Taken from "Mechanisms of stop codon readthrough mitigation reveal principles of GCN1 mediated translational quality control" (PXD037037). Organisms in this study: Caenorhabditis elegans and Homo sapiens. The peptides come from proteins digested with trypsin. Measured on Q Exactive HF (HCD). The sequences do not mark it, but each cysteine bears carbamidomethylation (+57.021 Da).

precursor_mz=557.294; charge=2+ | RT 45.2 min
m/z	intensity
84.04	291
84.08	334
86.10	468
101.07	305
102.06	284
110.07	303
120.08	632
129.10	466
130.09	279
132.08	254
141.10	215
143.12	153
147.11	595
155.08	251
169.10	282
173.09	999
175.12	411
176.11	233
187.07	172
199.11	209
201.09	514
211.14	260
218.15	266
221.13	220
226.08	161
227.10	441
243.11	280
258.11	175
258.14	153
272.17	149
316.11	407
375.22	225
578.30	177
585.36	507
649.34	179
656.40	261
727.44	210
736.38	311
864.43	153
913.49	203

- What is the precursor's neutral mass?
  Taking the proton mass 1.00728 off the m/z and then multiplying by 2 gives 1112.573 Da.

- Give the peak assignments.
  {"y1": 147.11, "y3": 375.22, "y5": 585.36, "y6": 656.40, "y7": 727.44, "y9": 913.49, "b2": 201.09, "b3": 316.11, "y1-H2O": 129.10, "y1-NH3": 130.09, "y2-H2O": 258.14, "a2": 173.09, "int DAA": 258.11, "Imm-E-H2O": 84.04, "Imm-K-NH3": 84.08, "Imm-L/I": 86.10, "Imm-E": 102.06}

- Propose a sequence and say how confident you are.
  1. AEDAAAPIVEK, 99%